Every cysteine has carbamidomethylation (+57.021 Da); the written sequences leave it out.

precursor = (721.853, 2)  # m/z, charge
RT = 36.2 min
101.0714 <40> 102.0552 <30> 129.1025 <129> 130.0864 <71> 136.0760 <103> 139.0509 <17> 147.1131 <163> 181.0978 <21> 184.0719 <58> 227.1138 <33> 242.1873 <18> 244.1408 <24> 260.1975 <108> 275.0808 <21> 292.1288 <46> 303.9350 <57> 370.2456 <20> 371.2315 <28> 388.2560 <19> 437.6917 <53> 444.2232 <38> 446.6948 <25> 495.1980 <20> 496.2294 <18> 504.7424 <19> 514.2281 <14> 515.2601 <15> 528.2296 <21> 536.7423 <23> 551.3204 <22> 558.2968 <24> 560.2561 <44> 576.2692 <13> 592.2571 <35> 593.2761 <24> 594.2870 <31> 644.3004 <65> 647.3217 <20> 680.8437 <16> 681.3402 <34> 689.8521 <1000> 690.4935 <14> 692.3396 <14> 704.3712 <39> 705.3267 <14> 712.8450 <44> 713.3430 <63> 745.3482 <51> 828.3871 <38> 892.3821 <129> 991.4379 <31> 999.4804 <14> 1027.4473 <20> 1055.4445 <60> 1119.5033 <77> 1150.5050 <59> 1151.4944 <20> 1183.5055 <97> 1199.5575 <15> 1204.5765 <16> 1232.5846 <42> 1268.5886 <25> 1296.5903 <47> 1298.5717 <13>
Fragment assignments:
147.1131,y1 +K
260.1975,y2 +I
388.2560,y3 +Q
551.3204,y4 +Y
999.4804,y8
1199.5575,y10 +AE
244.1408,b2 +SR
444.2232,b4 +AE
515.2601,b5 +A
644.3004,b6 +E
745.3482,b7 +T
892.3821,b8 +M(ox)
446.6948,b8^2+
1055.4445,b9 +Y
528.2296,b9^2+
1183.5055,b10 +Q
592.2571,b10^2+
1296.5903,b11 +I
129.1025,y1-H2O
130.0864,y1-NH3
242.1873,y2-H2O
370.2456,y3-H2O
371.2315,y3-NH3
227.1138,b2-NH3
828.3871,b8-CH4SO
437.6917,b8-H2O^2+
1119.5033,b10-CH4SO
1232.5846,b11-CH4SO
1027.4473,a9
1268.5886,a11
689.8521,prec-CH4SO^2+
712.8450,prec-H2O^2+
713.3430,prec-NH3^2+
101.0714,immonium Q
102.0552,immonium E
136.0760,immonium Y
Match: SRAEAETM(ox)YQIK
Posterior probability: 99%
Other possibilities: none found
Modifications: oxidation on M8
Molecular formula: C60H99N17O22S
Monoisotopic mass: 1441.6871 Da
Intensity explained: 79%
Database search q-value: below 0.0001
Order taken from the database: S1-R2, A3-E4

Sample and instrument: The sample under study is from Mus musculus. Experimental condition: genotype: wild type; health: healthy. The protein sample was treated with trypsin for digestion. The mass spectrometer used was Q Exactive HF-X, with HCD as the fragmentation method.